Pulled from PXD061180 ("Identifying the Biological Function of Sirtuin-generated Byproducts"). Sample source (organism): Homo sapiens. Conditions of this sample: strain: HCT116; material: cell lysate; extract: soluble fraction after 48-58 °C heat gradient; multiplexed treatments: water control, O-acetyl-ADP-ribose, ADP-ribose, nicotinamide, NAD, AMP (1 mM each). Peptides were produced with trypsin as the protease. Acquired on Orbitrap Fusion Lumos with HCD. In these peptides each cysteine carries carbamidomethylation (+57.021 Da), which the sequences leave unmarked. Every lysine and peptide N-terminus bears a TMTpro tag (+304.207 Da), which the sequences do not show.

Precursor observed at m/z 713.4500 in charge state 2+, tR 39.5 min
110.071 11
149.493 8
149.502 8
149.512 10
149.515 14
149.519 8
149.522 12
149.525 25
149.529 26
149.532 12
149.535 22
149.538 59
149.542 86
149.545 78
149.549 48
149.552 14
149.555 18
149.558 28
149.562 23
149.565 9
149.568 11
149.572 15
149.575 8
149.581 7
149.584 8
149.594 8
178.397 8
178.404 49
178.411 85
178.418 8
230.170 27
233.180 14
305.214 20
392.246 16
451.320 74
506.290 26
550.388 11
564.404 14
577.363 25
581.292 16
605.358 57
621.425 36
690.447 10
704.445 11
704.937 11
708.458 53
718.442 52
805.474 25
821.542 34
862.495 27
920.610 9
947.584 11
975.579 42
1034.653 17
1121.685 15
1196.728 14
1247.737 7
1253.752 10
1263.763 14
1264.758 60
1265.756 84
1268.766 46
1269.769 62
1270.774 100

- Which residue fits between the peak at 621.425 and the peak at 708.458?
  The gap is 87.033, which matches serine (S), residue mass 87.032.

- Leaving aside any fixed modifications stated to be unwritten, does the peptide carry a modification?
  None to report.

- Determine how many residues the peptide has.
  Length: 8 residues.

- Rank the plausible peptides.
  SNVLSGIK, probability 99%

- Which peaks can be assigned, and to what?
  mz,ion
451.320,y_1
605.358,b_3
708.458,y_4
718.442,b_4
975.579,b_7
621.425,y_3
821.542,y_5
862.495,b_6
506.290,b_2
805.474,b_5
577.363,a_3
305.214,whole tag
1034.653,y_7
392.246,b_1
564.404,y_2
947.584,a_7
704.937,p-NH3++
704.445,p-H2O++
690.447,y_4-H2O
920.610,y_6

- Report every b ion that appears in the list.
  b1, b2, b3, b4, b5, b6 and b7.

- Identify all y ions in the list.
  y1, y2, y3, y4, y5, y6 and y7.

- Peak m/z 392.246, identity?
  The signal at m/z 392.246 is annotated b_1: the first residue (S), charge 1+.